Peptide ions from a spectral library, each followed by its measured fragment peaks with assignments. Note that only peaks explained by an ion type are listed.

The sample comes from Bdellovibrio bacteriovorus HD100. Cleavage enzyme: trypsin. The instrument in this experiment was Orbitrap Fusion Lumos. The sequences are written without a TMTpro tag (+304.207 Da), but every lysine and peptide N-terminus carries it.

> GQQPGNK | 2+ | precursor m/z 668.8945
305.21 (1052) [intact tag]
362.24 (991) [b1+]
451.32 (1374) [y1+]
462.30 (721) [a2+]
490.30 (2505) [b2+]
565.36 (728) [y2+]
590.36 (2136) [a3+]
618.35 (6549) [b3+]
622.39 (797) [y3+]
659.89 (307) [precursor-H2O++]
660.38 (1293) [precursor-NH3++]
702.41 (289) [y4-NH3+]
719.44 (10000) [y4+]
772.43 (362) [b5+]
830.47 (716) [y5-NH3+]
847.50 (566) [y5+]
886.47 (888) [b6+]
Confidence: near certain